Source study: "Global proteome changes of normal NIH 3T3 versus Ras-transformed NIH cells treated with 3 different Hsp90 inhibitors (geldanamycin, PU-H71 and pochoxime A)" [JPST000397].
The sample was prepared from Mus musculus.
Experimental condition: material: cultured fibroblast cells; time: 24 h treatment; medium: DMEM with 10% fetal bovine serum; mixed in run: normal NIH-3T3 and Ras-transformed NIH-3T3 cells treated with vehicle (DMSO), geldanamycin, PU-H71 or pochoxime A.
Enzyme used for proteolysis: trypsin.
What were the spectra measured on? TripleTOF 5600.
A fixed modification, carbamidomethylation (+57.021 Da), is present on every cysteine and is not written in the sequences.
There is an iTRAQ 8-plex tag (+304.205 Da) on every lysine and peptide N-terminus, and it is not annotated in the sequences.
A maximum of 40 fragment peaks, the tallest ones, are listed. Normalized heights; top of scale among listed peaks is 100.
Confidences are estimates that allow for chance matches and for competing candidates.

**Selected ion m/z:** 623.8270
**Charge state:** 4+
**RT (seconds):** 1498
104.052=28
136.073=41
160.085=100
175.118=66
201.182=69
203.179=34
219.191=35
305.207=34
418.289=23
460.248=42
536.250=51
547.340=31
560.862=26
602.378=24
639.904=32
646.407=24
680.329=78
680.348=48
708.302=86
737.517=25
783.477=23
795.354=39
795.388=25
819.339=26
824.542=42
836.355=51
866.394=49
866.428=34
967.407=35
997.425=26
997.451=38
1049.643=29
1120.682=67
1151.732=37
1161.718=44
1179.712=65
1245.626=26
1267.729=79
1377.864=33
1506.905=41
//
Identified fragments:
175.118,y1
460.248,y4
680.329,y6
795.354,y7
866.394,y8
997.451,y9
824.542,b2
1049.643,b5
1120.682,b6
1267.729,b7
104.052,imm(M)
136.073,imm(Y)
Rank 1: SKPGAAM[+15.9949]VEMADGYAVDR
Posterior probability: 85%
Lower-ranked matches: SKPGAAMVEM[+15.9949]ADGYAVDR, 5%
Modifications: oxidation on M7
Chemical formula: C92[13C]14H174N28[15N]2O34S2
Calculated monoisotopic mass: 2491.2661 Da
Precursor error: +5.1 ppm
Explained intensity: 35%
Bond coverage: 10 of 17
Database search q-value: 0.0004
Protein match: Heterogeneous nuclear ribonucleoprotein L (Hnrnpl, Q8R081)
Position in protein: 414-431
Organism: Mus musculus